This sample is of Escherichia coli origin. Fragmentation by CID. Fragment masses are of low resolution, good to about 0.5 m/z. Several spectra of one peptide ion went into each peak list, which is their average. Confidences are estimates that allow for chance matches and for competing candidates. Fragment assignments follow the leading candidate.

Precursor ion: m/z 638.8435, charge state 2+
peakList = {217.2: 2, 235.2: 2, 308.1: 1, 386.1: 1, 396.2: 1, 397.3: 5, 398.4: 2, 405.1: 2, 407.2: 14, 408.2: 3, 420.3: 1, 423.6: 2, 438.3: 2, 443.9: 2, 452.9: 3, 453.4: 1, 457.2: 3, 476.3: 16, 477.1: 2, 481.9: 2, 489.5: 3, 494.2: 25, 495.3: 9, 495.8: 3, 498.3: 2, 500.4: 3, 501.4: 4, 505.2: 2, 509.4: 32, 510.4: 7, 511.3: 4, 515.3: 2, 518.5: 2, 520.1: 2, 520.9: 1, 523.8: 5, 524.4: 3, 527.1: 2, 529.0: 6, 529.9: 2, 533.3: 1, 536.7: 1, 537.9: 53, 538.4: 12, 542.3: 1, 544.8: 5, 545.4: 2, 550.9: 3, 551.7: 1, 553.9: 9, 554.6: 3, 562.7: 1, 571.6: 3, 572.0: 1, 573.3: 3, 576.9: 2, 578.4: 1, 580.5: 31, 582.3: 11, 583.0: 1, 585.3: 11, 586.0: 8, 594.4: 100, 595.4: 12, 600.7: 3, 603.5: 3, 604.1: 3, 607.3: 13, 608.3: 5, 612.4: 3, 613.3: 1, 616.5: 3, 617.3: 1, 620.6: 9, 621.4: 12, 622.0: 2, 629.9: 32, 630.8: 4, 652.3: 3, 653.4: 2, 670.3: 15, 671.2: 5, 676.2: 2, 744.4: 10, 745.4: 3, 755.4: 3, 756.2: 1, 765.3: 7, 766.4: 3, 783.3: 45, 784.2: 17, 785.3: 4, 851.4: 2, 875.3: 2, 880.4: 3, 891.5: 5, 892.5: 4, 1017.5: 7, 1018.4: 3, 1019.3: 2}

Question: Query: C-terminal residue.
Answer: A, that is, alanine.

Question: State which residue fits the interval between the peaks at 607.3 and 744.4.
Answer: Peak-to-peak difference 137.1; matches histidine (H), residue mass 137.1.

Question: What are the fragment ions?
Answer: 397.3 -> y(4); 494.2 -> y(5) +P; 607.3 -> y(6) +I; 744.4 -> y(7) +H; 891.5 -> y(8) +F; 553.9 -> y(10) 2+ +SQ; 582.3 -> y(11) 2+ +G; 670.3 -> b(6); 783.3 -> b(7) +I; 880.4 -> b(8) +P; 1017.5 -> b(9) +H; 509.4 -> b(9) 2+; 537.9 -> b(10) 2+ +G; 594.4 -> b(11) 2+ +L; 476.3 -> y(5)-H2O; 652.3 -> b(6)-H2O; 765.3 -> b(7)-H2O; 755.4 -> a(7); 629.9 -> precursor-H2O 2+; 398.4 -> y(4) 13C; 477.1 -> y(5)-H2O 13C; 495.3 -> y(5) 13C; 608.3 -> y(6) 13C; 671.2 -> b(6) 13C; 745.4 -> y(7) 13C; 784.2 -> b(7) 13C; 1018.4 -> b(9) 13C

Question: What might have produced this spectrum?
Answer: LGSQFHIPHGLA, 99%

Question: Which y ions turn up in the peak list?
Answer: y4, y5, y6, y7, y8, y10 and y11.

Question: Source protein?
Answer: Bifunctional aldehyde-alcohol dehydrogenase AdhE (adhE, P0A9Q7), residues 729 to 740.

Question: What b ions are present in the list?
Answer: b6, b7, b8, b9, b10 and b11.